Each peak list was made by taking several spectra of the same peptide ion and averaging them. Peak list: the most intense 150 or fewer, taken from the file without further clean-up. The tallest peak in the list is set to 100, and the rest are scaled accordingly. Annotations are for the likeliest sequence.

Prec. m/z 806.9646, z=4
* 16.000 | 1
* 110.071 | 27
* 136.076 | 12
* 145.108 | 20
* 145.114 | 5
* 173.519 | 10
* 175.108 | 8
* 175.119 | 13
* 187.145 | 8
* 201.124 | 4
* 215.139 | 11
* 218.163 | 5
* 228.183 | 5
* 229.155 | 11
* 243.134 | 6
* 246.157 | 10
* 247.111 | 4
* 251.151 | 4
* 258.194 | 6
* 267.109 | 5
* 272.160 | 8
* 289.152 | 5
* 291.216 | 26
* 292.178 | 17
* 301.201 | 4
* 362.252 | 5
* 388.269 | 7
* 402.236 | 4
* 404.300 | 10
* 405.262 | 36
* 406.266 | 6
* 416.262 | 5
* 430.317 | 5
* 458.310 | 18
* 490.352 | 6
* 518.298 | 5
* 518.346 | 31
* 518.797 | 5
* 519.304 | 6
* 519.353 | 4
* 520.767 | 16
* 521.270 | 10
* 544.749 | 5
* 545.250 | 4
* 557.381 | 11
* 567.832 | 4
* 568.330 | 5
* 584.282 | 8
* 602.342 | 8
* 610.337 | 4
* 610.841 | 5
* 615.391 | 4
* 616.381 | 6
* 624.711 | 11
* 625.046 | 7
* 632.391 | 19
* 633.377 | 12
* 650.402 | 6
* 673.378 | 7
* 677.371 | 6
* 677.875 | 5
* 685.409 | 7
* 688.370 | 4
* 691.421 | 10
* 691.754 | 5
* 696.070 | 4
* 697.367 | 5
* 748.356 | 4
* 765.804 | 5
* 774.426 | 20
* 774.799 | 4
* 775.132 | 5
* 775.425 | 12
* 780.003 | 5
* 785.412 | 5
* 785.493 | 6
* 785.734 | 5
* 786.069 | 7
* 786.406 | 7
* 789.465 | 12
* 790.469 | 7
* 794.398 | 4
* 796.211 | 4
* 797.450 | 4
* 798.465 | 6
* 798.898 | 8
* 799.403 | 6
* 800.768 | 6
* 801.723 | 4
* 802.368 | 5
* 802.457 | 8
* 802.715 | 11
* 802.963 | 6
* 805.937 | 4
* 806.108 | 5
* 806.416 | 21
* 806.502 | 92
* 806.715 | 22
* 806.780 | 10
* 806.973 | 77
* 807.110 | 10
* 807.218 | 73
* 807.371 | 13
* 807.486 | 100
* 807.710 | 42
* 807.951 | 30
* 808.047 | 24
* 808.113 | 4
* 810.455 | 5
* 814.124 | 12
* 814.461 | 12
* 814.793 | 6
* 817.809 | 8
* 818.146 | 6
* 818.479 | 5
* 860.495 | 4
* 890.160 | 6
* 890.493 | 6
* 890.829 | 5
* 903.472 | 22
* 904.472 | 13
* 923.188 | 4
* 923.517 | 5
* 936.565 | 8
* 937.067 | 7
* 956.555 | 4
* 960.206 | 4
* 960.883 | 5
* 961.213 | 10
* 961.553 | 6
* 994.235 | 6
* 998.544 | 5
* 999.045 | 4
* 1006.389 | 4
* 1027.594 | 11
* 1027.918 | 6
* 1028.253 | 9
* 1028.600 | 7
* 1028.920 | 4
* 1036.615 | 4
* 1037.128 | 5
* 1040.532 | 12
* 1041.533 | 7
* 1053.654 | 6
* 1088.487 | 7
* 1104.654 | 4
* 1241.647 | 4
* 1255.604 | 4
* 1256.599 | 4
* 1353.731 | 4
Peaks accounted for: 175.119 [y1 +R], 416.262 [y4 +GLA], 602.342 [y5 +W], 673.378 [y6 +A], 774.426 [y7 +T], 903.472 [y8 +E], 1040.532 [y9 +H], 520.767 [y9(2+)], 1353.731 [y12 +LSI], 677.371 [y12(2+)], 785.412 [y14(2+) +TD], 998.544 [y17(2+) +GK[iTRAQ4plex]P], 814.124 [y20(3+) +TAK[iTRAQ4plex]], 890.160 [y22(3+) +ID], 923.188 [y23(3+) +V], 960.883 [y24(3+) +L], 246.157 [b1 +[iTRAQ4plex]-T], 458.310 [b3 +VL], 557.381 [b4 +V], 785.493 [b6 +ID], 615.391 [b9(2+) +TAK[iTRAQ4plex]], 780.003 [b11(2+) +GK[iTRAQ4plex]], 936.565 [b14(2+) +PTD], 624.711 [b14(3+)], 1036.615 [b16(2+) +LS], 691.421 [b16(3+)], 774.799 [b18(3+) +IH], 817.809 [b19(3+) +E], 218.163 [a1], 430.317 [a3], 802.457 [parent-H2O(4+)], 802.715 [parent-NH3(4+)], 806.973 [parent(4+)], 110.071 [H immonium], 145.108 [intact tag], 521.270 [y9(2+)+i], 625.046 [b14(3+)+i], 677.875 [y12(2+)+i], 691.754 [b16(3+)+i], 775.132 [b18(3+)+i], 775.425 [y7+i], 802.963 [parent-NH3(4+)+i], 807.218 [parent(4+)+i], 814.461 [y20(3+)+i], 814.793 [y20(3+)+2i], 818.146 [b19(3+)+i], 818.479 [b19(3+)+2i], 890.493 [y22(3+)+i], 890.829 [y22(3+)+2i], 904.472 [y8+i], 923.517 [y23(3+)+i], 937.067 [b14(2+)+i], 961.213 [y24(3+)+i], 961.553 [y24(3+)+2i], 999.045 [y17(2+)+i], 1037.128 [b16(2+)+i], 1041.533 [y9+i]
Peptide candidates:
  [iTRAQ4plex]-TVLVIDTAK[iTRAQ4plex]GK[iTRAQ4plex]PTDLSIHETAWGLAR (99%)
Modifications: an iTRAQ 4-plex tag on the N-terminus, an iTRAQ 4-plex tag on K9 and an iTRAQ 4-plex tag on K11
Calculated monoisotopic mass: 3223.8294 Da
Share of listed intensity explained: 40%
Backbone bonds with an ion: 17 of 25
Protein: Fructose-bisphosphate aldolase (FBPA, Q7KQL9)
Protein positions: 155-180
Taxon: Plasmodium falciparum

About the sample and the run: Taxon: Plasmodium falciparum. These are HCD spectra.